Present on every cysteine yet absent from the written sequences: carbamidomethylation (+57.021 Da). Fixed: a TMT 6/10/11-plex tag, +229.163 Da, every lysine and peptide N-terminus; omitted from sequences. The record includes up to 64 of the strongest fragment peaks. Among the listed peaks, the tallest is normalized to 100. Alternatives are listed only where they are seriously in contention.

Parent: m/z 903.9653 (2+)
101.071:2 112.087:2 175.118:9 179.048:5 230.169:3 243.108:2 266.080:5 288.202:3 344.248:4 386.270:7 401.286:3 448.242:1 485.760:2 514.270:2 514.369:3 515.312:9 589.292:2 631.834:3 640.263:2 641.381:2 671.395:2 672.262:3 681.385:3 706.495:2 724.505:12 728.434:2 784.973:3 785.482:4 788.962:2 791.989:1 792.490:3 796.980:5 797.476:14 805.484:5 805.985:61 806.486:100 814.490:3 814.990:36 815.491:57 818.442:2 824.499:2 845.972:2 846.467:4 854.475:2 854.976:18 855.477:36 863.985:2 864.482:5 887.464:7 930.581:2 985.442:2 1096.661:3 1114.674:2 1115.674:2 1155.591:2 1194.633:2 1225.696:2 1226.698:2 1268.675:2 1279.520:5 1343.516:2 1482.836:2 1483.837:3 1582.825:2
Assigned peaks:
175.118  y1 +R
288.202  y2 +L
401.286  y3 +I
514.369  y4 +L
724.505  y6 +PI
386.270  b1 +R
515.312  b2 +E
930.581  y8-H3PO4
1194.633  y10-H3PO4
681.385  b4-H3PO4
818.442  b5-H3PO4
985.442  b6-H3PO4
854.976  precursor-H3PO4 2+
112.087  Imm-R-NH3
230.169  cleaved tag
855.477  precursor-H3PO4 2+ isotope
Top candidate: REPS[Phospho]HS[Phospho]PILILR
Est. probability: 0.90
Modified residues: phosphorylation on S4 and phosphorylation on S6 | Calculated mass: 1805.9157 Da | Precursor error: +0.2 ppm | Cleavages seen: 7 of 11 | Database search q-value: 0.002 | From protein: Si:dkey-67c22.2 (sona, A0A8N7UZ56) | Residues: 863-874 | Species: Danio rerio | Neutral mass: 1805.916 Da

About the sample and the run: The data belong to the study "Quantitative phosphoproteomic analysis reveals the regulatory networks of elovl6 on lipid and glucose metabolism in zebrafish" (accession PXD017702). Sample origin: Danio rerio. The study asks how loss of the fatty acid elongase elovl6 rewires lipid and glucose metabolism in zebrafish liver. Livers of wild-type and elovl6 knockout fish (three fish pooled per sample, three samples per genotype) were analysed by transcriptomics, TMT proteomics and TMT phosphoproteomics. These runs are high-pH fractions of one TMT-labelled, phosphopeptide-enriched pool holding both genotypes. Sample details: material: liver; extract: IMAC phosphopeptide enrichment; tmt mix: wild type and elovl6 knockout livers. The proteins had been digested by trypsin. Instrument = Q Exactive Plus; fragmentation = HCD.